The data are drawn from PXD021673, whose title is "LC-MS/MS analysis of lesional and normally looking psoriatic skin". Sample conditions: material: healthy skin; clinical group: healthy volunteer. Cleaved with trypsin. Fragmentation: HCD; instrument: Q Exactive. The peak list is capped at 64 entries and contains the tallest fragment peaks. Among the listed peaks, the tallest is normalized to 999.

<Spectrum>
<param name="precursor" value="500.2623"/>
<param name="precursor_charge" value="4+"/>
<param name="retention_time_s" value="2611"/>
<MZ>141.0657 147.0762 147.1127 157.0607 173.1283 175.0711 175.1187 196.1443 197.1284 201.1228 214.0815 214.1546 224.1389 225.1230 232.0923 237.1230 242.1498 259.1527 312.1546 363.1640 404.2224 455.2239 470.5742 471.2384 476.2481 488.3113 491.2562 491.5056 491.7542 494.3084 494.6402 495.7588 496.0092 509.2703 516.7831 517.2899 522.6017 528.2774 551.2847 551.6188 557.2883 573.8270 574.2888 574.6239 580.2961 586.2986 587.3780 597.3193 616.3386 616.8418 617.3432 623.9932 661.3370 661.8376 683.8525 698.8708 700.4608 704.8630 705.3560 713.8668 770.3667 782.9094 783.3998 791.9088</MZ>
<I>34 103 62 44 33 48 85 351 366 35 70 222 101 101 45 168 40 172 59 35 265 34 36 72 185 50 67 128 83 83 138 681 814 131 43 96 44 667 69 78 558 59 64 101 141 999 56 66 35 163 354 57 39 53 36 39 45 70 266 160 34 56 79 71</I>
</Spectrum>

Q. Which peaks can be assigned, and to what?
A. 147.0762 (int(SS-CO)), 157.0607 (int(SS-H2O)), 173.1283 (int(LS-CO)), 175.0711 (int(SS)), 175.1187 (y1+), 201.1228 (int(LS)), 214.0815 (int(SSG-H2O)), 214.1546 (a2+), 224.1389 (b2-H2O+), 225.1230 (b2-NH3+), 232.0923 (int(SSG)), 242.1498 (b2+), 259.1527 (y3++), 312.1546 (b3-NH3+), 404.2224 (y9+++), 455.2239 (b5-H2O+), 471.2384 (y7++), 476.2481 (y11+++), 495.7588 (prec-H2O++++), 496.0092 (prec-NH3++++), 509.2703 (y12+++), 528.2774 (y13+++), 557.2883 (y14+++), 586.2986 (y15+++), 597.3193 (y9-NH3++), 623.9932 (y16+++), 661.8376 (y10-NH3++), 683.8525 (b13++), 704.8630 (y11-H2O++), 705.3560 (y11-NH3++), 713.8668 (y11++), 770.3667 (b8-H2O+), 782.9094 (y13-H2O++), 783.3998 (y13-NH3++), 791.9088 (y13++)

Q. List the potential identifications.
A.
  QLSSGVSEIRHTADRWR	very strong

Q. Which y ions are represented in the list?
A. y1, y3, y7, y9, y11, y12, y13, y14, y15 and y16.

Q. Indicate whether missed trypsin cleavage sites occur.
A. The missed-cleavage count is 2, with no cut after R10 and R15.

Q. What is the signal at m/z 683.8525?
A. The annotation at m/z 683.8525 is b13++, which stands for the first 13 residues (QLSSGVSEIRHTA), charge 2+.